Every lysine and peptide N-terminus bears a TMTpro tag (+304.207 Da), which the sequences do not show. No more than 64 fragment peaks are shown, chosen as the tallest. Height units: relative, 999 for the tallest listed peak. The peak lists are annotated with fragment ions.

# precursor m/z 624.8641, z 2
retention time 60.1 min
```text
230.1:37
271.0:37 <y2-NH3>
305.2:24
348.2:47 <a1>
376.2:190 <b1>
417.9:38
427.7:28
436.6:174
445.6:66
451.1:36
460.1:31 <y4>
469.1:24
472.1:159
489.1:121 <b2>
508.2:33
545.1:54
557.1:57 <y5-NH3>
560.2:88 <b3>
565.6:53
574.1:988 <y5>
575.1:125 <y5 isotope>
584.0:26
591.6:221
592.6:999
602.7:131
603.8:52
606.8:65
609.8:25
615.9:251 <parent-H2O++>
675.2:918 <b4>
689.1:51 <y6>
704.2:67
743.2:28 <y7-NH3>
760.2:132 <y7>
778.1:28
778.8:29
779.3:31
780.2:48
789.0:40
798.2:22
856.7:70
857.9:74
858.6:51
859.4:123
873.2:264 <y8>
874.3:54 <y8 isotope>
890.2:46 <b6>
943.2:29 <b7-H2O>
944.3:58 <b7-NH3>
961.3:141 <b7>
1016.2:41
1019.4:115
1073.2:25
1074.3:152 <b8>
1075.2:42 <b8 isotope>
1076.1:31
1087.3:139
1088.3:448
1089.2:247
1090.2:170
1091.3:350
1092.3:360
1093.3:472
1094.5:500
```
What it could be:
#1 ALADNTALR (0.99)
Mods: only the fixed ones | Molecular formula: C47[13C]7H94N14[15N]2O17 | Theoretical neutral mass: 1247.7158 Da | Precursor mass error: -1.8 ppm | Bonds covered: 8 of 8 | Measured neutral mass: 1247.714 Da

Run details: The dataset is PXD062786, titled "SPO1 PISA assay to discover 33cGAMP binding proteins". organism=Bacillus phage SPO1. The sample: material: phage-infected cell lysate; extract: soluble protein after heat treatment (PISA); multiplexed conditions: buffer control, 3′3′-cGAMP 200 µM, 3′3′-cGG 200 µM; heat gradient 48–58 °C. The proteins underwent trypsin digestion. The fragmentation method was CID, and the measurements were made on Orbitrap Eclipse. Fragment m/z values are accurate only to about 0.5.